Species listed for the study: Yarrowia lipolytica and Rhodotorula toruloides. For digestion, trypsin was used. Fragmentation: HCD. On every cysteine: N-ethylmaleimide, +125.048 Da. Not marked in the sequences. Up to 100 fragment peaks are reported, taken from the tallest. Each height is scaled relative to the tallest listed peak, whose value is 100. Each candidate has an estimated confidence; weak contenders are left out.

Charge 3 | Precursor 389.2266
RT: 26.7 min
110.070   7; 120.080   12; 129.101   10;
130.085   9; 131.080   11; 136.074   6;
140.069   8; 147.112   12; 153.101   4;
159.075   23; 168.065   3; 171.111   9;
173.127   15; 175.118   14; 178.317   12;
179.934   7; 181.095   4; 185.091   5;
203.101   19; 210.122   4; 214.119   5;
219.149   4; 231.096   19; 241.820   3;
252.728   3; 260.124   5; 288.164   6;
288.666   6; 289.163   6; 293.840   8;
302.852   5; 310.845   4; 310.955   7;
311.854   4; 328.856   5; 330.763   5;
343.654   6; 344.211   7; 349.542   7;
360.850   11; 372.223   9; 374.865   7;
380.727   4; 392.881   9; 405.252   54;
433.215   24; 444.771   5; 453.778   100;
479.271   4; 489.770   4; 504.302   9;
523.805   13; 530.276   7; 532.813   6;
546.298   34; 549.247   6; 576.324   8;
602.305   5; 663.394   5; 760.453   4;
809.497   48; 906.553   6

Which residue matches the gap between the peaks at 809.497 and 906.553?
Between the peaks lies a gap of 97.056, matching proline (P), for which the residue mass is 97.053.

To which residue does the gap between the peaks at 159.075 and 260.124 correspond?
The gap is 101.049, which matches threonine (T), residue mass 101.048.

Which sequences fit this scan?
TGTPPARIPGAK (high)

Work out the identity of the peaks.
129.101 is y1-H2O, 130.085 is y1-NH3, 131.080 is a2, 147.112 is y1, 159.075 is b2, 260.124 is b3, 302.852 is y9+++, 372.223 is y4, 405.252 is y8++, 453.778 is y9++, 504.302 is y10++, 523.805 is y11-H2O++, 532.813 is y11++, 809.497 is y8, 906.553 is y9